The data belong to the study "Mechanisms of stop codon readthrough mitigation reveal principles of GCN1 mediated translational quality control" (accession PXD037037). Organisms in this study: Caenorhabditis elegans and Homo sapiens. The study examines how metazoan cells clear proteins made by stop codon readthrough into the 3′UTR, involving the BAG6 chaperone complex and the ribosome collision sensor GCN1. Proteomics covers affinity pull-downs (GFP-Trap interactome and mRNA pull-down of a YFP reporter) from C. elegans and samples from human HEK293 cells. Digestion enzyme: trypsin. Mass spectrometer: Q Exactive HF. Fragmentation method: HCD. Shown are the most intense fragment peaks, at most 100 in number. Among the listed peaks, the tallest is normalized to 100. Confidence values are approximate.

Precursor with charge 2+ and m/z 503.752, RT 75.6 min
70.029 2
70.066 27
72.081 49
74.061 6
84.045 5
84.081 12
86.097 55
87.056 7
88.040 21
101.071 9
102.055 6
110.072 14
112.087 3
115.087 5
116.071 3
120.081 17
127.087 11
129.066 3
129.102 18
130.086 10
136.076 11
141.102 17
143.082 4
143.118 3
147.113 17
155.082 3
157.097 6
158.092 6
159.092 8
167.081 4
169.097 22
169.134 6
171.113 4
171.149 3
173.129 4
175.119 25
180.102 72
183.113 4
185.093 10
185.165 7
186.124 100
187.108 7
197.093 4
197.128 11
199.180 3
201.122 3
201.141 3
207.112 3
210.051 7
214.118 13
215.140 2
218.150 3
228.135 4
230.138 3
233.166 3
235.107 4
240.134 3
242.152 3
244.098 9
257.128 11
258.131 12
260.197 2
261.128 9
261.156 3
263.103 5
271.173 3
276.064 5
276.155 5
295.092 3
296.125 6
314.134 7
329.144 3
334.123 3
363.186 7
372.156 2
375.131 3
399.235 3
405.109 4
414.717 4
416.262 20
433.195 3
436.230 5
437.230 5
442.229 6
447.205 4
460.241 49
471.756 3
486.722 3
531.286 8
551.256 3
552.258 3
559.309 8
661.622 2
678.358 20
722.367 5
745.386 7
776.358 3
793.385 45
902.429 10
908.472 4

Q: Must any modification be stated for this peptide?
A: Modifications to report: none.

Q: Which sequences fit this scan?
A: NVDFDQLR
Posterior probability: 99%

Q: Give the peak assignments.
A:
72.08 → immonium V
84.05 → immonium Q-NH3
86.10 → immonium L/I
87.06 → a1
88.04 → immonium D
101.07 → immonium Q
112.09 → immonium R-NH3
120.08 → immonium F
158.09 → y1-NH3
175.12 → y1
186.12 → a2
197.09 → b2-NH3
214.12 → b2
329.14 → b3
399.24 → y3-NH3
416.26 → y3
531.29 → y4
678.36 → y5
776.36 → y6-NH3
793.39 → y6

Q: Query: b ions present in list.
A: b2 and b3.

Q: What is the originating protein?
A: Extracellular serine/threonine protein kinase CeFam20 (famk-1, Q9XTW2, Caenorhabditis elegans), residues 99 to 106.

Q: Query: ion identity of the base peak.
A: Peak at m/z 186.124, assigned a2: the first 2 residues (NV), charge 1+, minus CO.

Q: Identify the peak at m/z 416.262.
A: Peak m/z 416.262 -> y3: the last 3 residues (QLR), charge 1+.